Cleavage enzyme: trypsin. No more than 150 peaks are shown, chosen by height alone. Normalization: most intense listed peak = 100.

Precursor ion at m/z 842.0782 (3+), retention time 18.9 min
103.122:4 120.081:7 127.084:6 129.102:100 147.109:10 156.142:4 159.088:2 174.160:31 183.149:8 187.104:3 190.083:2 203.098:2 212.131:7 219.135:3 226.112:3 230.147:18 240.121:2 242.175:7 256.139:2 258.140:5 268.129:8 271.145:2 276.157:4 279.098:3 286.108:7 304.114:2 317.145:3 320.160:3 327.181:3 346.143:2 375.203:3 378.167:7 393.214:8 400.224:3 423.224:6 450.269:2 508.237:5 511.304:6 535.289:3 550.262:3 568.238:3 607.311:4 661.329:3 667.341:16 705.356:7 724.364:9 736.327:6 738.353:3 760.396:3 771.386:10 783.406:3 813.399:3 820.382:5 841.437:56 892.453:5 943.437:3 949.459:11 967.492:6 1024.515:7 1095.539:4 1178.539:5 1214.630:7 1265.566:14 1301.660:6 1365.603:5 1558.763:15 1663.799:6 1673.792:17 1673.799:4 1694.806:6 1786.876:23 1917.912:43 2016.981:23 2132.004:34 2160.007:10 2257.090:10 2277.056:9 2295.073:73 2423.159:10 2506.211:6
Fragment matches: 120.081 is Imm-F | 129.102 is y1-H2O | 230.147 is b2 | 276.157 is y2 | 279.098 is internal YD | 346.143 is internal DVM | 375.203 is b3-H2O | 378.167 is internal YDV | 393.214 is b3 | 423.224 is y3 | 508.237 is b4 | 607.311 is b5 | 738.353 is b6 | 943.437 is b16-NH3++ | 1214.630 is y10 | 1301.660 is y11 | 1558.763 is y13 | 1673.792 is y14 | 1786.876 is y15 | 1917.912 is y16 | 2016.981 is y17 | 2132.004 is y18 | 2277.056 is y19-H2O | 2295.073 is y19 | 2423.159 is y20
Rank 1: TKYDVMIDEQSPRPNQQAFEK
Estimated confidence: high
Not ruled out: nothing close
Modifications: none
Molecular formula: C109H170N30O37S
Explained intensity: 54%
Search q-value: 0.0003
Neutral mass: 2523.213 Da
Order not shown by the fragments: E9-Q10, P12-A18, E20-K21